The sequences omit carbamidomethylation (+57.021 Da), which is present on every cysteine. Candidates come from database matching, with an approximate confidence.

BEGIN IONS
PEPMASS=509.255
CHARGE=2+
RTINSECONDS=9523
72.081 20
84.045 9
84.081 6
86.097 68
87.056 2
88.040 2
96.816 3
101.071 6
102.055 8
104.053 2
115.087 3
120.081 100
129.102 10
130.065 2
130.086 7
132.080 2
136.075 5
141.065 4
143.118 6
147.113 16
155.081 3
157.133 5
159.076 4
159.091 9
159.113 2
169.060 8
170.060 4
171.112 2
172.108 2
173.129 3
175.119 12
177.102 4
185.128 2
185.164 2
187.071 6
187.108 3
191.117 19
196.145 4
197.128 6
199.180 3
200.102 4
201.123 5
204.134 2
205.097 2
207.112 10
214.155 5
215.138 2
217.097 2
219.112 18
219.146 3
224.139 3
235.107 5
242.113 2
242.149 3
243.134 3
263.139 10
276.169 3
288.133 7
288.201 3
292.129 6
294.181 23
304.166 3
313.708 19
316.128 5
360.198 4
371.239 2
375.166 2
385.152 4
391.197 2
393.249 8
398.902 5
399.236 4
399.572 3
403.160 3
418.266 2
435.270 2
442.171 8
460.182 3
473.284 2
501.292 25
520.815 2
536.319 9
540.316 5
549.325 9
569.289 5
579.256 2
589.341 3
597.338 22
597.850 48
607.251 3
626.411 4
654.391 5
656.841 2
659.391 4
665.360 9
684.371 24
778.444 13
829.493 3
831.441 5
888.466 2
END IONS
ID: EGFSGFVFK
Confidence: 99%
Modified residues: none | Formula: C50H68N10O13 | Monoisotopic mass: 1016.4967 Da | Share of listed intensity explained: 39% | Bond coverage: 8 of 8 | Neutral mass: 1016.495 Da
Peak labels: 72.08 imm. V, 84.05 imm. E-H2O, 84.08 imm. K-NH3, 102.06 a1, 120.08 imm. F, 129.10 y1-H2O, 130.09 y1-NH3, 147.11 y1, 159.08 a2, 169.06 b2-H2O, 187.07 b2, 276.17 y2-H2O, 292.13 GFS internal, 294.18 y2, 304.17 GFV internal, 316.13 b3-H2O, 391.20 SGFV internal, 393.25 y3, 403.16 b4-H2O, 460.18 b5-H2O, 540.32 y4, 597.34 y5, 607.25 b6-H2O, 684.37 y6, 831.44 y7, 888.47 y8

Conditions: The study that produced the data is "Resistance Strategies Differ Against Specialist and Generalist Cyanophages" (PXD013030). The sample: organism: Synechococcus; treatment: cyanophage infection. The protein sample was treated with trypsin for digestion. Run on Q Exactive, fragmented with HCD.